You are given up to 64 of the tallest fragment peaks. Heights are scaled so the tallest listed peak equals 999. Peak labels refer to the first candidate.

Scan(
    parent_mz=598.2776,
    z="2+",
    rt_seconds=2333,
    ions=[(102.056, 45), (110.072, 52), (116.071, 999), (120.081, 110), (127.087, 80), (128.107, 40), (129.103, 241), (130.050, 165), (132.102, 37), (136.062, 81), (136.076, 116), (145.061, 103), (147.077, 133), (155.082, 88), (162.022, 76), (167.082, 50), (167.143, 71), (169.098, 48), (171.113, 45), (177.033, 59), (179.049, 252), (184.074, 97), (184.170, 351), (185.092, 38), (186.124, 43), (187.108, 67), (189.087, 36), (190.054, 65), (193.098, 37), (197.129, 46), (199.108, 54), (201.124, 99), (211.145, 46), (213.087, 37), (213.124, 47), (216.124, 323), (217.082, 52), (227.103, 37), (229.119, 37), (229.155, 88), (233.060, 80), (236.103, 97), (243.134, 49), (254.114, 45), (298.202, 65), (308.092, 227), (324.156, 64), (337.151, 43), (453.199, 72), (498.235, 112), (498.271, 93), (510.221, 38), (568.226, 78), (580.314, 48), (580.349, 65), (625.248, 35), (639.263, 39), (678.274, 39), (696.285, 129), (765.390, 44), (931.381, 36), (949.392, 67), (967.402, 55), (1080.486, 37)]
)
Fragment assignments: 116.071 = y1, 229.155 = y2, 155.082 = b2, 510.221 = b5, 625.248 = b6, 696.285 = b7, 967.402 = b10, 1080.486 = b11, 211.145 = y2-H2O, 678.274 = b7-H2O, 949.392 = b10-H2O, 127.087 = a2, 324.156 = int. PPE, 453.199 = int. PPEE, 568.226 = int. PPEED, 639.263 = int. PPEEDA, 102.056 = imm E
Match: GPPEEDAPSSLP - 0.99
Molecular formula: C51H78N12O21
Explained intensity: 32%
Bond coverage: 6 of 11
Taxon: Mus musculus
Neutral mass: 1194.541 Da

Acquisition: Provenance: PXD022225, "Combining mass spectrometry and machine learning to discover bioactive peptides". Biological source: Mus musculus. The peptides went into the measurement without being digested by a protease. Ion dissociation was performed by HCD.